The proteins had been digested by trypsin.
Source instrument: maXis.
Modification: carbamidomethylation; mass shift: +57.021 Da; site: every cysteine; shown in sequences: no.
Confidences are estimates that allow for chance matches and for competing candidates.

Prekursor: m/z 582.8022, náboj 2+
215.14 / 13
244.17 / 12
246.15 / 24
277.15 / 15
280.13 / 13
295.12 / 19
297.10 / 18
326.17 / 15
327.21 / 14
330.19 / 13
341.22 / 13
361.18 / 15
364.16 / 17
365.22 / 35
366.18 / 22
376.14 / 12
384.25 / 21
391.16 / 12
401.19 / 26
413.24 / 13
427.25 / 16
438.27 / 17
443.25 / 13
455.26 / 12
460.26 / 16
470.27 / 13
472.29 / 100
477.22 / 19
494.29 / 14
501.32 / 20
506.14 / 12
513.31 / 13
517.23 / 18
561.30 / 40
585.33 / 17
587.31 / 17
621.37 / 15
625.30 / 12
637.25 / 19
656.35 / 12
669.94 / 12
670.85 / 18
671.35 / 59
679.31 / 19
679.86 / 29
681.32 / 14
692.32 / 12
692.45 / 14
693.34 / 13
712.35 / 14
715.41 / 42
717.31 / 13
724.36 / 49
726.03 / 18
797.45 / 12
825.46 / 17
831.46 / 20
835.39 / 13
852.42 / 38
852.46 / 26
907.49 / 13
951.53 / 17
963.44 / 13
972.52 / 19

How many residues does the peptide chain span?
Number of residues: 10.

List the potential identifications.
AIQQYTVDAR
Est. probability: 0.99

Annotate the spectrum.
- y6, 724.36
- y5, 561.30
- y7, 852.42
- y2, 246.15
- y4, 460.26
- y3, 361.18
- y7-NH3, 835.39
- y8-NH3, 963.44

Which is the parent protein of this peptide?
Phytochrome D (PHYD, P42497), residues 59 to 68 (not unique: other genes encoding it, 8).

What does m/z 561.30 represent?
The peak at m/z 561.30 comes from y5, that is, the last 5 residues (TVDAR), charge 1+.